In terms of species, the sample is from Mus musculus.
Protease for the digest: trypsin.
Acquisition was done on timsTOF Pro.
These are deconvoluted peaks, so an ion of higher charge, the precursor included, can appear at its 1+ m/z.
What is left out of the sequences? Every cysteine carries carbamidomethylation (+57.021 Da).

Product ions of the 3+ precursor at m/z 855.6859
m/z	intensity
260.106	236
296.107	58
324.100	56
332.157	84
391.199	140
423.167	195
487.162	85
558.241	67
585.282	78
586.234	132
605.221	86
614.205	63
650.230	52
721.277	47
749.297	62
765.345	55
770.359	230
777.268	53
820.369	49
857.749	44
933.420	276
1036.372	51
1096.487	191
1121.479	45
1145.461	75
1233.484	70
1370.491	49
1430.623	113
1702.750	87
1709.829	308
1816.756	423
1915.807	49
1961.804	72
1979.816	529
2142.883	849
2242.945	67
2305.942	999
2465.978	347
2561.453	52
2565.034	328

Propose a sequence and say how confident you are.
  VCYYYDGDVGNYYYGQGHPM[+15.9949]K (0.90)
  VCYYYDGDVGNYYYGQGHP[+15.9949]MK (0.05)
The fragments leave the site open.

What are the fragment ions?
y(19) = 2305.942, y(18) = 2142.883, y(17) = 1979.816, y(16) = 1816.756, y(20) = 2465.978, precursor = 2565.034, y(8) = 933.420, b(2) = 260.106, y(7) = 770.359, b(3) = 423.167, y(9) = 1096.487, y(3) = 391.199, b(4) = 586.234, y(12) = 1430.623, int(YYYD) = 605.221, int(CYY) = 487.162, y(5) = 585.282, y(17)-H2O = 1961.804, y(20)^2 = 1233.484, a(4) = 558.241, b(5) = 749.297, int(CY-CO) = 296.107, int(CY) = 324.100, y(13)^2 = 765.345, int(CYYY) = 650.230, b(8) = 1036.372

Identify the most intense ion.
m/z 2305.942: y(19), the last 19 residues (YYYDGDVGNYYYGQGHPMK), charge 1+.